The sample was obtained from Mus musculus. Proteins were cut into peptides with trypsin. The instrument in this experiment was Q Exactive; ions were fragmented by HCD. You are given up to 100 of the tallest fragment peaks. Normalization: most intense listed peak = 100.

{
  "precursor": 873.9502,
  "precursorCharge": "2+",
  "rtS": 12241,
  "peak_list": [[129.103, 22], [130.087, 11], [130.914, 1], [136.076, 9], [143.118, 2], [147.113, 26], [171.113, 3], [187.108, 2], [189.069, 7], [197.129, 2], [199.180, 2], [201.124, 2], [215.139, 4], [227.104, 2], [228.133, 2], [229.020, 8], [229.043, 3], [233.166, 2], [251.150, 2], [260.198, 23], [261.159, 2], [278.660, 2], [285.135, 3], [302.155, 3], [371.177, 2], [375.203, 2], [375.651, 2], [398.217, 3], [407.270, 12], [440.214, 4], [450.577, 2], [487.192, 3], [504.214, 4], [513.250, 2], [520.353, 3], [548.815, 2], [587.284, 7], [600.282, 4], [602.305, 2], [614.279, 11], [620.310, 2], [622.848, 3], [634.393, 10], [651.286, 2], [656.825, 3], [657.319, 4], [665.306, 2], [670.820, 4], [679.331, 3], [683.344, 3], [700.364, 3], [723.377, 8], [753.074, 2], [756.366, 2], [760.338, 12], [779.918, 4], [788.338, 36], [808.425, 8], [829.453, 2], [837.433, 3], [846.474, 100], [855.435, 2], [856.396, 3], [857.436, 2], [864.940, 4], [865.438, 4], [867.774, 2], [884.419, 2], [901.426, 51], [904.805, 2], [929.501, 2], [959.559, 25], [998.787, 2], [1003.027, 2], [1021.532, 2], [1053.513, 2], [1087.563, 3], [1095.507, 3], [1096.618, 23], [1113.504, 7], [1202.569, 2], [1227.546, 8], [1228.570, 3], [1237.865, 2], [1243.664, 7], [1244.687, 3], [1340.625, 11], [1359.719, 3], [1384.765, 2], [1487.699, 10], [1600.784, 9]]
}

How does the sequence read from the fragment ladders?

The precursor has m/z 873.9502 and charge 2+, which gives a neutral mass of 1745.886 Da.

y ladder, read from the C-terminal end, beginning with water plus a proton (19.018):
y1 147.113: +128.095 = K
y2 260.198: +113.085 = L/I
y3 407.270: +147.072 = F
y4 520.353: +113.083 = L/I
y5 634.393: +114.040 = N
y7 846.474: +212.081 = a gap (could be D + P, in either order)
y8 959.559: +113.085 = L/I
y9 1096.618: +137.059 = H
From the final y ion to the full peptide (MH+): 650.28 = an unresolved gap

b ladder, starting at 1.007 for a proton, read from the N-terminus:
b2 189.069: +188.062 = a gap (could be G + M, or S + T, in either order)
b3 302.155: +113.086 = L/I
b5 504.214: +202.059 = a gap (could be A + M, or D + S, in either order)
b6 651.286: +147.072 = F
b7 788.338: +137.052 = H
b8 901.426: +113.088 = L/I
b10 1113.504: +212.078 = a gap (could be D + P, in either order)
b11 1227.546: +114.042 = N
b12 1340.625: +113.079 = L/I
b13 1487.699: +147.074 = F
b14 1600.784: +113.085 = L/I
What remains between the final b ion and the whole peptide (MH+, less water)? 128.10 = K

Together the steps give [188.062 Da]L[202.059 Da]FHL[212.078 Da]NLFLK, with each open stretch written as its mass. L = Leu or Ile.

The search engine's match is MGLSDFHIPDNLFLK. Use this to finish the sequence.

MG weighs 188.062, for the gap of 188.062.
SD weighs 202.059, for the gap of 202.059.
PD weighs 212.080, for the gap of 212.078.
Whole peptide: calculated 1745.881 Da, measured 1745.886.

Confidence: 0.99
Assignments:
| m/z | ion |
|---|---|
| 129.103 | y1-H2O |
| 130.087 | y1-NH3 |
| 143.118 | int. GL-CO |
| 147.113 | y1 |
| 171.113 | int. GL |
| 189.069 | b2 |
| 201.124 | int. LS |
| 228.133 | int. NL |
| 233.166 | int. LF-CO |
| 251.150 | int. HI |
| 260.198 | y2 |
| 261.159 | int. LF |
| 285.135 | int. FH |
| 302.155 | b3 |
| 371.177 | b4-H2O |
| 375.203 | int. NLF |
| 398.217 | int. FHI |
| 407.270 | y3 |
| 440.214 | int. IPDN |
| 487.192 | int. SDFH |
| 504.214 | b5 |
| 513.250 | int. DFHI |
| 520.353 | y4 |
| 548.815 | y9++ |
| 587.284 | int. PDNLF |
| 614.279 | b11++ |
| 634.393 | y5 |
| 651.286 | b6 |
| 670.820 | b12++ |
| 700.364 | int. PDNLFL |
| 723.377 | y12++ |
| 779.918 | y13++ |
| 788.338 | b7 |
| 808.425 | y14++ |
| 829.453 | y7-NH3 |
| 846.474 | y7 |
| 864.940 | p-H2O++ |
| 865.438 | p-NH3++ |
| 901.426 | b8 |
| 959.559 | y8 |
| 1095.507 | b10-H2O |
| 1096.618 | y9 |
| 1113.504 | b10 |
| 1227.546 | b11 |
| 1340.625 | b12 |
| 1487.699 | b13 |
| 1600.784 | b14 |